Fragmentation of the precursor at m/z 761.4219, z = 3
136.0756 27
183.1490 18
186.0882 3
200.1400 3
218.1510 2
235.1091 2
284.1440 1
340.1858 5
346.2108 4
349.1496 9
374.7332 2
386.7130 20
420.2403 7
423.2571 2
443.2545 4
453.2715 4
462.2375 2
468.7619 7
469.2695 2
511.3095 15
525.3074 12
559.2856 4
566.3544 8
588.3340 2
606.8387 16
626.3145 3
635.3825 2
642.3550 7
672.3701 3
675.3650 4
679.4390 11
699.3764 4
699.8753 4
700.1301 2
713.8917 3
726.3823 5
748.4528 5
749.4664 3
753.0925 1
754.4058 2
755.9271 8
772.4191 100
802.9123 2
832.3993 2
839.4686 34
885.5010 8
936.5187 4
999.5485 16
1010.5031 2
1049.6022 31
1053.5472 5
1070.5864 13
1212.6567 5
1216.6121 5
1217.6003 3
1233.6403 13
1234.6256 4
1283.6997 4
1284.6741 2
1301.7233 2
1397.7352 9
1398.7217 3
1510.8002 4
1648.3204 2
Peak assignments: y2 = 218.1510, y3 = 346.2108, y5 = 588.3340, y6 = 675.3650, y7 = 772.4191, y7²⁺ = 386.7130, y8 = 885.5010, y8²⁺ = 443.2545, y9 = 999.5485, y10 = 1070.5864, y11 = 1233.6403, b3 = 340.1858, b4 = 453.2715, b5 = 566.3544, b6 = 679.4390, b7 = 839.4686, b8 = 936.5187, b9 = 1049.6022, b10 = 1212.6567, b11 = 1283.6997, b12 = 1397.7352, y2-H2O = 200.1400, y7-H2O = 754.4058, y10-NH3 = 1053.5472, y11-NH3 = 1216.6121, a2 = 183.1490, AN internal = 186.0882, YA internal = 235.1091, YAN internal = 349.1496, IYAN internal = 462.2375, PIYAN internal = 559.2856, PSELQA internal = 626.3145, PIYANL internal = 672.3701, PEIILC(+57.02) internal = 726.3823, imm. Y = 136.0756
Sequences that fit:
1. IPEIILC(+57.02)PIYANLPSELQAK 90%
2. PIEIILC(+57.02)PIYANLPSELQAK 5%
Formula: C105H172N24O30S
Theoretical neutral mass: 2281.2392 Da
Bonds covered: 15 of 19
Order not fixed by the main ion series: I1-E3, E16-L17, A19-K20

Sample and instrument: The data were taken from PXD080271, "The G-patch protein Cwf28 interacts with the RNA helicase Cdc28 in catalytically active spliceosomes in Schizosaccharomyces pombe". Sampled organism(s): Schizosaccharomyces pombe. Sample conditions: strain: h- cwf28-TAP::KanMX4; genotype: Cwf28 C-terminally TAP-tagged; material: tandem affinity purification eluate from cells; treatment: bait: Cwf28-TAP; medium: YE + 5S, 32 °C; extract: tandem affinity purification, tryptic digest. Protein digestion was performed with trypsin. For these measurements the instrument was LTQ Orbitrap Elite and fragmentation was done by HCD.